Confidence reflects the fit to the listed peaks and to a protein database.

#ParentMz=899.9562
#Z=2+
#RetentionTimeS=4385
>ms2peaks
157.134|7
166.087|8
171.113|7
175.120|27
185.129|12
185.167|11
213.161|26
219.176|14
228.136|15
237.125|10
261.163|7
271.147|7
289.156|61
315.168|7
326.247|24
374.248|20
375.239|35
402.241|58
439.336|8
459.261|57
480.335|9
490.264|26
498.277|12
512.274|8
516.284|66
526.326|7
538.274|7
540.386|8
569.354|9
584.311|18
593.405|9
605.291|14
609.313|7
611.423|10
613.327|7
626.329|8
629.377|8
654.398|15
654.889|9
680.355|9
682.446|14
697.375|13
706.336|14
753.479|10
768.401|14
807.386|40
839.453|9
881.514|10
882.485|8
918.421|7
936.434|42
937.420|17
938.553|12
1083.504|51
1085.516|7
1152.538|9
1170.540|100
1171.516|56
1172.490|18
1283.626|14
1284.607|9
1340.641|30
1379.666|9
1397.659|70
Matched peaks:
175.120,y1
375.239,y3
490.264,y4
605.291,y5
706.336,y6
807.386,y7
936.434,y8
1083.504,y9
1170.540,y10
1283.626,y11
1340.641,y12
1397.659,y13
289.156,b2
402.241,b3
459.261,b4
516.284,b5
629.377,b6
918.421,y8-H2O
1152.538,y10-H2O
1379.666,y13-H2O
271.147,b2-H2O
498.277,b5-H2O
261.163,a2
374.248,a3
171.113,int IG
228.136,int IGG
315.168,int GGLS
Candidate: [Formyl]-LFIGGLSFETTDDSLR
Match probability: 0.90
Calculated monoisotopic mass: 1797.8785 Da; Intensity explained: 64%; Bond coverage: 13 of 15; From protein: Heterogeneous nuclear ribonucleoprotein A3 (HNRNPA3, P51991); Residues: 37-52; Protein's organism: Homo sapiens; Observed mass: 1797.898 Da; Residues whose order the peaks leave open: L1-F2, S14-L15

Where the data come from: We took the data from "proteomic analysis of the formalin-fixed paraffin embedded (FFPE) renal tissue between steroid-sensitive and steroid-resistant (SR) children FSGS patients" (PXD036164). Source organism: Homo sapiens. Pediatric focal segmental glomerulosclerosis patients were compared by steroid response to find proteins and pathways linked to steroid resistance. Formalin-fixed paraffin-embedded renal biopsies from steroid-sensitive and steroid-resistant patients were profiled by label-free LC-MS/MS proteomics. The sample: material: kidney biopsy, formalin-fixed paraffin-embedded; clinical group: focal segmental glomerulosclerosis (children). The proteins underwent trypsin digestion. For these measurements the instrument was Q Exactive HF and fragmentation was done by HCD.